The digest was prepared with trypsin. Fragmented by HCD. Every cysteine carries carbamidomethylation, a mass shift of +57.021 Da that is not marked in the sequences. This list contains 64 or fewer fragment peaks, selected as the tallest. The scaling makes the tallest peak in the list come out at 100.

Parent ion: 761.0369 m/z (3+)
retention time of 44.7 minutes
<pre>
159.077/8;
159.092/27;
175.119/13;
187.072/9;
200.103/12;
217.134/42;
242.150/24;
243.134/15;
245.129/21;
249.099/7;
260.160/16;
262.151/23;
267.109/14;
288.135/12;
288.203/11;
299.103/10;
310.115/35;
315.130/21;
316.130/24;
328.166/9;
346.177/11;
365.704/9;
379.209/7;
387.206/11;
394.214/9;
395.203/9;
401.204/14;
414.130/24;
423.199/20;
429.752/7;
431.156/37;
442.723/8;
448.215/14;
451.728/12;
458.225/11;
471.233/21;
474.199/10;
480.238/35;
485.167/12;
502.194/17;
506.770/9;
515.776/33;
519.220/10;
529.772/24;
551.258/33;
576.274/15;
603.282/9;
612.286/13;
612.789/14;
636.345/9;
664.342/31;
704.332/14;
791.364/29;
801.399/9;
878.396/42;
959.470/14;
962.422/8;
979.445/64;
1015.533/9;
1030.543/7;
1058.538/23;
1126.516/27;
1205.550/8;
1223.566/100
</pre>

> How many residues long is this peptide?
20 amino acid residues.

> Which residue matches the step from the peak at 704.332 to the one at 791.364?
The observed gap, 87.032, agrees with the residue mass of serine (S), 87.032.

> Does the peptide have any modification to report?
Yes, the peptide has carbamylation on the N-terminus.

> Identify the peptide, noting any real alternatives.
1. (carb)-EHLQIHTGVPFTSSQQGESR [confident]

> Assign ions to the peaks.
1223.566 → y_11
979.445 → y_9
217.134 → internal-PF-CO
878.396 → y_8
480.238 → b_8^2+
310.115 → b_2
551.258 → b_4
664.342 → b_5
791.364 → y_7
1126.516 → y_10
529.772 → b_9^2+
242.150 → internal-LQ
262.151 → y_2
1058.538 → b_9
245.129 → internal-PF
471.233 → b_8-H2O^2+
315.130 → internal-QGE
423.199 → b_3
576.274 → y_5
448.215 → y_4
401.204 → b_6^2+
959.470 → b_8
612.789 → y_11^2+ 13C
704.332 → y_6
175.119 → y_1
612.286 → y_11^2+
451.728 → b_7^2+
346.177 → internal-PFT
603.282 → y_11-H2O^2+
187.072 → internal-GE
801.399 → b_6
636.345 → a_5
395.203 → a_3
328.166 → internal-PFT-H2O
962.422 → y_9-NH3
159.077 → internal-TG
442.723 → b_7-H2O^2+
1205.550 → y_11-H2O
379.209 → internal-HLQ
1030.543 → a_9

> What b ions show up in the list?
b2, b3, b4, b5, b6, b7, b8 and b9.

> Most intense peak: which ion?
That peak, m/z 1223.566, is y_11: the last 11 residues (PFTSSQQGESR), charge 1+.